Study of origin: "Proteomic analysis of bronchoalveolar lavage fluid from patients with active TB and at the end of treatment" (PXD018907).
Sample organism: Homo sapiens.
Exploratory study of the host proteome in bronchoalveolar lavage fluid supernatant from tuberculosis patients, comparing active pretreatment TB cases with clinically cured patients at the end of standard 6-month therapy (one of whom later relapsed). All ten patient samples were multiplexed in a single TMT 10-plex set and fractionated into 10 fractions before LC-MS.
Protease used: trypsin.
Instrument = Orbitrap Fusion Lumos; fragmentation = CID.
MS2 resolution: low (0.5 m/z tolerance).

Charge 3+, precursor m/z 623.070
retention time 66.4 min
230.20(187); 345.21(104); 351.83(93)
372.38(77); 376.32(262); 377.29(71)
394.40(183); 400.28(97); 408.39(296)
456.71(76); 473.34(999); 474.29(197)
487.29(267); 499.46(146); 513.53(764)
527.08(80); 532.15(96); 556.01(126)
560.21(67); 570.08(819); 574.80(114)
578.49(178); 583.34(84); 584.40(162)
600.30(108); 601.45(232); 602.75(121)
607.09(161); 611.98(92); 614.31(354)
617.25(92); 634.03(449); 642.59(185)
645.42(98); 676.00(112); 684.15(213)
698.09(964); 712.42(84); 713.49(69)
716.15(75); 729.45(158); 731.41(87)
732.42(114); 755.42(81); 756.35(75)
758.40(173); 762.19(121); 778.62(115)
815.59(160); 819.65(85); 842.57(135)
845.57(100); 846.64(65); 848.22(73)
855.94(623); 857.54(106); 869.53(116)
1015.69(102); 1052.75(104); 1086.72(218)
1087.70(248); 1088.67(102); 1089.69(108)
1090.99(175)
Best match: [TMT6plex]-DK[TMT6plex]IPLLQQPK[TMT6plex]
Estimated probability: 99%
Competing matches: none found
Modifications: a TMT 6/10/11-plex tag on the N-terminus, a TMT 6/10/11-plex tag on K2 and a TMT 6/10/11-plex tag on K10
Elemental formula: C78[13C]12H154N17[15N]3O21
Calculated monoisotopic mass: 1866.1911 Da
Explained intensity: 52%
Protein match: Peptidyl-glycine alpha-amidating monooxygenase (PAM, P19021)
Species: Homo sapiens
Precursor neutral mass: 1866.188 Da
Residues the ladder does not order: none
Explained peaks:
y1: 376.32
y2: 473.34
y3: 601.45
y4: 729.45
y5: 842.57
y7: 1052.75
y7^2: 527.08
y9^2: 762.19
b1: 345.21
b2^2: 351.83
b3: 815.59
b3^2: 408.39
b4^2: 456.71
b5^2: 513.53
b6^2: 570.08
b7^2: 634.03
b8^2: 698.09
y3-NH3: 584.40
y4-NH3: 712.42
y8^2 or y3-H2O: 583.34
parent-H2O^3: 617.25
y1 13C: 377.29
y2 13C: 474.29